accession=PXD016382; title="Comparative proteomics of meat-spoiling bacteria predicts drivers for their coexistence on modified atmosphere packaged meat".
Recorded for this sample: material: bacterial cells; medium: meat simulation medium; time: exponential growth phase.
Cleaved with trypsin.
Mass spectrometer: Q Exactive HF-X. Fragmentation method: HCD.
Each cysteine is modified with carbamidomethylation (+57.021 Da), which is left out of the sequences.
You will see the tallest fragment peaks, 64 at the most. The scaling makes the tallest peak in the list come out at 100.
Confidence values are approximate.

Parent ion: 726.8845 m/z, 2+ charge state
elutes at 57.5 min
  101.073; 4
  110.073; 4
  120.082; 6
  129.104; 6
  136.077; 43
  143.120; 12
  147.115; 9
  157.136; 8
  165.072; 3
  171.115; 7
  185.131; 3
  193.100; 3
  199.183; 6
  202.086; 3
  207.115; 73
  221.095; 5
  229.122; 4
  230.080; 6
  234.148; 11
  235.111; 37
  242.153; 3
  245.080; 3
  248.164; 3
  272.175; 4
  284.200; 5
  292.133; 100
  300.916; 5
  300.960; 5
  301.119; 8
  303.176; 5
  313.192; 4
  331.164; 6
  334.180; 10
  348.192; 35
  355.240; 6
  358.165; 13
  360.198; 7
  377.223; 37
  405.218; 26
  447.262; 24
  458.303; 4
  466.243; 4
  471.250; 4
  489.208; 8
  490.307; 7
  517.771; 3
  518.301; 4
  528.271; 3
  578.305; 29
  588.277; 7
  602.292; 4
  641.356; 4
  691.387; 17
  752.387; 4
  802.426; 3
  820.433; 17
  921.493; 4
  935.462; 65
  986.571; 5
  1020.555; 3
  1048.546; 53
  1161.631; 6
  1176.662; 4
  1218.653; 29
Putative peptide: AYGLIDEIMVNSK
Match probability: 99%
Calculated monoisotopic mass: 1451.7330 Da | Share of listed intensity explained: 84% | Cleavages seen: 11 of 12 | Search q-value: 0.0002 | From protein: ATP-dependent Clp protease proteolytic subunit (clpP, A0AAW9JQK9) | Position in protein: 182-194 | Taxon: Carnobacterium maltaromaticum | Measured neutral mass: 1451.754 Da
Annotated peaks:
129.10  y1-H2O
136.08  imm Y
143.12  GL-CO internal
147.12  y1
171.12  GL internal
193.10  YG-CO internal
202.09  NS internal
207.12  a2
221.10  YG internal
229.12  ID internal
234.15  y2
235.11  b2
245.08  DE internal
284.20  GLI internal
292.13  b3
331.16  y3-NH3
334.18  YGL internal
348.19  y3
358.17  IDE internal
377.22  a4
405.22  b4
447.26  y4
471.25  LIDE internal
489.21  DEIM internal
490.31  a5
518.30  b5
578.31  y5
691.39  y6
802.43  y7-H2O
820.43  y7
935.46  y8
1048.55  y9
1161.63  y10
1218.65  y11